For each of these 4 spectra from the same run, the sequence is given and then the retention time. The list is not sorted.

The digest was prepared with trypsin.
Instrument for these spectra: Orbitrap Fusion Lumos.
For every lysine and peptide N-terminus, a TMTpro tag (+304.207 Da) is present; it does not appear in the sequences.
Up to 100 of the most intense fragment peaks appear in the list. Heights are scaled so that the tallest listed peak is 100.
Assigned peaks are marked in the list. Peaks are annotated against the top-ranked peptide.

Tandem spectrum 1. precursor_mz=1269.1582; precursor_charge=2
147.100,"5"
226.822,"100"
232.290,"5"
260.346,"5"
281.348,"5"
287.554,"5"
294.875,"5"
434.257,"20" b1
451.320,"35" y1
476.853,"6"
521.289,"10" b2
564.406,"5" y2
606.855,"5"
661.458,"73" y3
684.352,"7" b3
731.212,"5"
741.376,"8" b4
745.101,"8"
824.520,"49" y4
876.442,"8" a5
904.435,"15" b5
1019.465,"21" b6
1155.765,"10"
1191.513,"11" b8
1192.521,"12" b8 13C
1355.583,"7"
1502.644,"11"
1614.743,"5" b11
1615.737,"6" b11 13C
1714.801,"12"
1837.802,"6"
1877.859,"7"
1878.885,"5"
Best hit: ESYGYN[+0.9840]GDYFLVYPIK
Estimated confidence: almost certain, 99%
Other possibilities: none found
Elution time: 87.0 minutes

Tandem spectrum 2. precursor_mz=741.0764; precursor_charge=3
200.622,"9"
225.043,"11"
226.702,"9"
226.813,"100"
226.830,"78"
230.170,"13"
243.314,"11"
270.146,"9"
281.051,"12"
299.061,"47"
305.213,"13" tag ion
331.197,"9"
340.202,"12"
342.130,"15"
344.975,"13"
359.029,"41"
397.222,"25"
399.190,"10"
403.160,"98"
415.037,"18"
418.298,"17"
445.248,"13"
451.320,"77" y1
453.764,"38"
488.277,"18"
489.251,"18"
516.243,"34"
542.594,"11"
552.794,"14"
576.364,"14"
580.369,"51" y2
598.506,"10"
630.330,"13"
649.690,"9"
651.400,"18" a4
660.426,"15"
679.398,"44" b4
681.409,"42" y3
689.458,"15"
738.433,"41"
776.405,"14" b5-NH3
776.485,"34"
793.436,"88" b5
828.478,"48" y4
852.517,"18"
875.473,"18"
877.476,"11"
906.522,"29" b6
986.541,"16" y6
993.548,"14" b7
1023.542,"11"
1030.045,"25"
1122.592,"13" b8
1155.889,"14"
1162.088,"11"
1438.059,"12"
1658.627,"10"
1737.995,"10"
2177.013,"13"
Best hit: SSTVNISELSAFTEK
Estimated confidence: almost certain, 99%
Other possibilities: none found
Elution time: 81.3 minutes

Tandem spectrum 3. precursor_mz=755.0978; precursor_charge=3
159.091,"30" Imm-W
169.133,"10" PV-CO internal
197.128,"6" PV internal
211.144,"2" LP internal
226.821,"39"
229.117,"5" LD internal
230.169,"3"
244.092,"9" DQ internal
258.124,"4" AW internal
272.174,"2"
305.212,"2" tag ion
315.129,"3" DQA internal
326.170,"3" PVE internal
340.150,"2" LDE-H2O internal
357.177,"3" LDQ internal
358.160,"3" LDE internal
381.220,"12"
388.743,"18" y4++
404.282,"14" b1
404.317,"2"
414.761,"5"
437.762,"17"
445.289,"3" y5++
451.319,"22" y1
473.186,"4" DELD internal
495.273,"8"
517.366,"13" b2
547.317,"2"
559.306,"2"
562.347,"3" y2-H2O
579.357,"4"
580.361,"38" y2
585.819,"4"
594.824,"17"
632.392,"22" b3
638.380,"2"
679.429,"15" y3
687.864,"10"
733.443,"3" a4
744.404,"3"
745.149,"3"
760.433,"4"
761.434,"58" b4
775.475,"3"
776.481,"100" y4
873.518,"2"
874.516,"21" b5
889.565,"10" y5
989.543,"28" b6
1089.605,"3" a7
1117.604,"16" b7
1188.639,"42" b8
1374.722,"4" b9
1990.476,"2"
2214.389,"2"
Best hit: VLDELDQAWLPVEK
Estimated confidence: almost certain, 99%
Other possibilities: none found
Elution time: 90.5 minutes

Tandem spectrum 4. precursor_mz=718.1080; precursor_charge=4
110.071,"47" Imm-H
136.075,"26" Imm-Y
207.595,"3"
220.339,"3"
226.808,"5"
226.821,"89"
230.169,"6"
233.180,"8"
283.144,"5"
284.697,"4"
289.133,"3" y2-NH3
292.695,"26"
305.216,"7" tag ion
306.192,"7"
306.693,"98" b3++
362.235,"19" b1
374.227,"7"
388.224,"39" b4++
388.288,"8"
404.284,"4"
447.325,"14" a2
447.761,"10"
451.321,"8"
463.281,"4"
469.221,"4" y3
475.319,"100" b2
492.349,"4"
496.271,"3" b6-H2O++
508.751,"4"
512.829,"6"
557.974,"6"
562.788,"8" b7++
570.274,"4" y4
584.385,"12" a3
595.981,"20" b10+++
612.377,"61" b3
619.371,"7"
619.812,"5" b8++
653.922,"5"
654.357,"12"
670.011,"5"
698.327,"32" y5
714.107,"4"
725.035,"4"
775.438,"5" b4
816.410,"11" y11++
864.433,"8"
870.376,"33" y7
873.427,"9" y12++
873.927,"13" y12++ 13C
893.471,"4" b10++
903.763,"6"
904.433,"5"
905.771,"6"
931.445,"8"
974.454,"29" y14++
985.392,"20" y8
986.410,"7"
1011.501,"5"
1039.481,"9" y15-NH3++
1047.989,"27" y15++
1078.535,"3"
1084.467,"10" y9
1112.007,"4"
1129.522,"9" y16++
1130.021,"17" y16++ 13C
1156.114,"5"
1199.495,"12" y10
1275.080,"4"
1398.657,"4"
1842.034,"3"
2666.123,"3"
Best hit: GLHYFSDNKDVDGDQTYMR
Estimated confidence: almost certain, 99%
Other possibilities: none found
Elution time: 59.2 minutes